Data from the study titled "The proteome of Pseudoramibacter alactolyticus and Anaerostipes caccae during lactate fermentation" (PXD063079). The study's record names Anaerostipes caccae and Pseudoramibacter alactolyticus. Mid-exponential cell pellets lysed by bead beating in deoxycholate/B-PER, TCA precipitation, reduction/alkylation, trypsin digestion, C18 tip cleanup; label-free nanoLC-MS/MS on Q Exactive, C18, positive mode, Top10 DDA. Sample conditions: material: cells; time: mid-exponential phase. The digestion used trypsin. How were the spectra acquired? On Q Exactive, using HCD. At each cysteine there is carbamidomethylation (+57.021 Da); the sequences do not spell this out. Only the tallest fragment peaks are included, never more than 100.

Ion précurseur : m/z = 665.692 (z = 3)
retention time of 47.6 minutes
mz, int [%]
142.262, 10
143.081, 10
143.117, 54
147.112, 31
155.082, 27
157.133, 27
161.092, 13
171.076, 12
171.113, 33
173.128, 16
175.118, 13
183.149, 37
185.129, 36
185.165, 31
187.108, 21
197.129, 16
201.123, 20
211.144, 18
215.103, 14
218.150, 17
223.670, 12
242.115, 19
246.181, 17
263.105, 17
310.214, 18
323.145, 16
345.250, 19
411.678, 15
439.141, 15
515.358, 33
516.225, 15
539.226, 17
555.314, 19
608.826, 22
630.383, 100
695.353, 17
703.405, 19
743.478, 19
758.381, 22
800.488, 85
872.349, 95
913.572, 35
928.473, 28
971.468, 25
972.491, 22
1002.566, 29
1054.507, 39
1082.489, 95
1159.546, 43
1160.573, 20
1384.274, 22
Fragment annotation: y1 +K 147.112, y2 +V 246.181, y3 +V 345.250, y3 2+ 173.128, y5 +GL 515.358, y6 +N[+0.9840] 630.383, y7 +L 743.478, y8 +G 800.488, y9 +L 913.572, b2 +FD 263.105, b9 872.349, b11 +PL 1082.489, int HGGA 323.145
Assignment: FDASEHGGAPLLGLN[+0.9840]GLVVK (99%)
Formula: C90H143N23O28 | Backbone bonds with an ion: 10 of 19 | Protein match: Phosphate acyltransferase (plsX, B0M9W7) | Location: 280-299 | Species: Anaerostipes caccae